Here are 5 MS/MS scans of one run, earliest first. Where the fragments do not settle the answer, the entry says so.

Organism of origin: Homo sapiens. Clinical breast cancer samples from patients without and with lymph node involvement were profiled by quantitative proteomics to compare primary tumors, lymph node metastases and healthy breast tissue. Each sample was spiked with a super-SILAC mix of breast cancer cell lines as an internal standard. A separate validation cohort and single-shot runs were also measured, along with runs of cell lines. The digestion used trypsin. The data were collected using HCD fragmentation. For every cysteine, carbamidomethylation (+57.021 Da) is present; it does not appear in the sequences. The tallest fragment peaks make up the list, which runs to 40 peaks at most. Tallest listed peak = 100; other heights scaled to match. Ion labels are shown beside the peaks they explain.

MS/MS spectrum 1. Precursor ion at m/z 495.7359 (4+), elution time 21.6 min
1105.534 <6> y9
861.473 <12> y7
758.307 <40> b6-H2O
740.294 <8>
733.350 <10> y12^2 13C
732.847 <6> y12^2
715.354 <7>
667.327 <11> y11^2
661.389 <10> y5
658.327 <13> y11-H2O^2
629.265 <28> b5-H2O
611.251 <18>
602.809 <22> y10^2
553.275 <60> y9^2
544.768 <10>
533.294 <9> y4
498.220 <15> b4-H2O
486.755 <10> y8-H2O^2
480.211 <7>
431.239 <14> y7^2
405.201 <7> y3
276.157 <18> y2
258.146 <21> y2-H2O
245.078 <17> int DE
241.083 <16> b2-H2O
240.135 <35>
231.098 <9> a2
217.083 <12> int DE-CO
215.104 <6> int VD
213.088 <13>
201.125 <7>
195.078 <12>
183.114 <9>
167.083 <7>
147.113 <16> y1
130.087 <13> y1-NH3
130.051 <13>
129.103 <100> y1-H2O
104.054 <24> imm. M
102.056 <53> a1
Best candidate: EEEKMEVDEAEKKEEK (0.99)
Chemical formula: C81H134N20O35S | Monoisotopic mass: 1978.9041 Da | Intensity explained: 80% | Bond coverage: 10 of 15 | Neutral mass: 1978.914 Da | Order not fixed by the main ion series: E1-K4, D8-E9, A10-E11

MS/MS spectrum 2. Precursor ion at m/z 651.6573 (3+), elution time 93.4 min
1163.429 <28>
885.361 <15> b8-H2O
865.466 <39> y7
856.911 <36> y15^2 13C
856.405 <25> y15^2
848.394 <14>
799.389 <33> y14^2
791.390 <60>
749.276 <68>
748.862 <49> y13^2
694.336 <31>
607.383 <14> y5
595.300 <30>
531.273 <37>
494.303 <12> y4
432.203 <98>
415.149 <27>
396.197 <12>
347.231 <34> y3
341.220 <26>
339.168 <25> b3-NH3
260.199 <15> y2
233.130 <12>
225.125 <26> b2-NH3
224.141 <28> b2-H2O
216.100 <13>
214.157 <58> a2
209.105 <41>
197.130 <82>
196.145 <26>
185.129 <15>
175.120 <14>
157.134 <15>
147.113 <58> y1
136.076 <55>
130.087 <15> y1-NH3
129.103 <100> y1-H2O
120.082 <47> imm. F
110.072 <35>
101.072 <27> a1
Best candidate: QLNTSDEN(deam)GKEELFSLK (0.99)
Chemical formula: C83H133N21O33 | Monoisotopic mass: 1951.9375 Da | Intensity explained: 47% | Bond coverage: 9 of 16 | Neutral mass: 1951.950 Da | Order not fixed by the main ion series: Q1-L2, S5-K10
Further peaks fit a co-eluting peptide: AHFDYDPSDDPYVPCR (3+, m/z 651.95): y1 175.120, b2 209.105, y3 432.203, y4 531.273, y5 694.336, y6 791.390, b10 1163.429

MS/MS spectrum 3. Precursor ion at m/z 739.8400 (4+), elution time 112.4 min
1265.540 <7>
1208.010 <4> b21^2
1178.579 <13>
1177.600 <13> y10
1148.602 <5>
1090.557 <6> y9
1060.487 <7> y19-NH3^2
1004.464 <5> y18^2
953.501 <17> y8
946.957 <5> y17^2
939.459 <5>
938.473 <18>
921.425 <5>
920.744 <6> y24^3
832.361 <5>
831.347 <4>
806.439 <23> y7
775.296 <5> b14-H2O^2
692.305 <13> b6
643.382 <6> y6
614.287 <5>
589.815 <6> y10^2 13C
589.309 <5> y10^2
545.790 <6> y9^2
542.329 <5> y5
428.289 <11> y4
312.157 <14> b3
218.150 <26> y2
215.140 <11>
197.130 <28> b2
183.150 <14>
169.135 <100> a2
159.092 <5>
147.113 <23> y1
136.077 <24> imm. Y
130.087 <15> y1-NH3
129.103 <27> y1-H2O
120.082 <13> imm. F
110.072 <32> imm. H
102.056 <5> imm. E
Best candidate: PVDENHQQ(deam)DGDEDSLVSHFYTNPIAK (0.50) or PVDENHQ(deam)QDGDEDSLVSHFYTNPIAK (0.45)
Localization is not certain.
Neutral mass: 2955.331 Da

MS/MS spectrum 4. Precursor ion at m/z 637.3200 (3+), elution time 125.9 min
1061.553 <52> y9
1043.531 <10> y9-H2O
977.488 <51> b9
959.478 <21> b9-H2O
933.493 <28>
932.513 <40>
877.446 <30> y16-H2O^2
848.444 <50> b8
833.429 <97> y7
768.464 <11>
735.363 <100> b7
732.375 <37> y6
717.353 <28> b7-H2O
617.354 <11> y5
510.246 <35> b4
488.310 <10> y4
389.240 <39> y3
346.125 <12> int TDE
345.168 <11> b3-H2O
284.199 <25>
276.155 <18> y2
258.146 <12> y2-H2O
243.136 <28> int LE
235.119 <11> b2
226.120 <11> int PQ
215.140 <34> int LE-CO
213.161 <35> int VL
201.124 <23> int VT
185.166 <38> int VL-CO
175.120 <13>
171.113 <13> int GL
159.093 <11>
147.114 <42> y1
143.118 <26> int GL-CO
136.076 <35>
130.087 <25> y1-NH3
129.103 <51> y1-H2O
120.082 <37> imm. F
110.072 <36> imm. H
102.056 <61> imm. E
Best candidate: HPQFPAGLEVTDEVLEK selected as M+1 (0.90)
Chemical formula: C86H133N21O28 | Monoisotopic mass: 1907.9629 Da | Intensity explained: 87% | Bond coverage: 12 of 16 | Neutral mass: 1908.938 Da (M+1 peak) | Order not fixed by the main ion series: H1-P2, Q3-F4, P5-G7

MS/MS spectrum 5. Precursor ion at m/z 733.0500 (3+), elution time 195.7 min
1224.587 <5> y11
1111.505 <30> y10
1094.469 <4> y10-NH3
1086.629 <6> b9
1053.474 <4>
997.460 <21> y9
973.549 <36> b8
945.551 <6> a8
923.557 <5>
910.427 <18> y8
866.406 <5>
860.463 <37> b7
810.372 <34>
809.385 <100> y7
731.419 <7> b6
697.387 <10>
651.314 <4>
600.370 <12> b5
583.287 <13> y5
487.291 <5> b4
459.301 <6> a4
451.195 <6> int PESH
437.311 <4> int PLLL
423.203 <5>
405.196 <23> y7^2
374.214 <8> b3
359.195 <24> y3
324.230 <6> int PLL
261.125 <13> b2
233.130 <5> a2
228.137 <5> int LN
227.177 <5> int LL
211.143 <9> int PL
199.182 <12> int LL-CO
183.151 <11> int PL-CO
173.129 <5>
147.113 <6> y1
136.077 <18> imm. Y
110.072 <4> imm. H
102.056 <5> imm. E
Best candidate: YPLLLMELLNSTPESHPDK (0.98)
Chemical formula: C99H157N23O31S | Monoisotopic mass: 2196.1137 Da | Intensity explained: 87% | Bond coverage: 14 of 18 | Neutral mass: 2196.128 Da | Order not fixed by the main ion series: Y1-P2, P13-E14, S15-H16, P17-D18